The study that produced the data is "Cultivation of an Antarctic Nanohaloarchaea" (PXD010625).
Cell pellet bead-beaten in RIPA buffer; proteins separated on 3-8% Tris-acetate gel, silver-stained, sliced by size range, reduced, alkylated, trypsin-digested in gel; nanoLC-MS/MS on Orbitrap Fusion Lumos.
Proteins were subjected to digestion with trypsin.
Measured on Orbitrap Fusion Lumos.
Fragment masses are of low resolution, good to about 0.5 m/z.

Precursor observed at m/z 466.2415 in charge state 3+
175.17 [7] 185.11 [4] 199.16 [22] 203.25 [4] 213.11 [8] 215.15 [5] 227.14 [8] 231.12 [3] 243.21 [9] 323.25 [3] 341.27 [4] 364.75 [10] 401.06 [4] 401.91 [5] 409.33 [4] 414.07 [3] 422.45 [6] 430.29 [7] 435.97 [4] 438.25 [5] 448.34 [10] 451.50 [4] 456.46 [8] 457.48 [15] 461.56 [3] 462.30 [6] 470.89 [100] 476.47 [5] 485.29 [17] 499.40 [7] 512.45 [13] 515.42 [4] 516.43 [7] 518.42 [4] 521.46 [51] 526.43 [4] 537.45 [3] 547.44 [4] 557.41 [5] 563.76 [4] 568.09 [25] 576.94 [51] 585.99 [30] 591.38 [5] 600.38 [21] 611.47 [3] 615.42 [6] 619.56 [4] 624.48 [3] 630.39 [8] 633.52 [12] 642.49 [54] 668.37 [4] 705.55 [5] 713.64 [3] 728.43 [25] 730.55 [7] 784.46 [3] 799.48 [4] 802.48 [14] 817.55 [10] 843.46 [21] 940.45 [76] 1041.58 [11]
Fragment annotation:
ion	m/z
y1	175.17
y3	485.29
y3^2	243.21
y4	600.38
y5	728.43
y5^2	364.75
y6	843.46
y6^2	422.45
y7	940.45
y7^2	470.89
y8	1041.58
y8^2	521.46
y9^2	585.99
y10^2	642.49
b2	227.14
y8-18^2	512.45
y9-18^2	576.94
y10-18^2	633.52
a2	199.16
Proposed peptides: {"LLETPDKDYFR": 0.99}
Modified residues: none
Calculated monoisotopic mass: 1395.7034 Da
Precursor error: -0.5 ppm
Matched intensity: 67%
Cleavages seen: 9 of 10
Stretches of unproven order: Y9-F10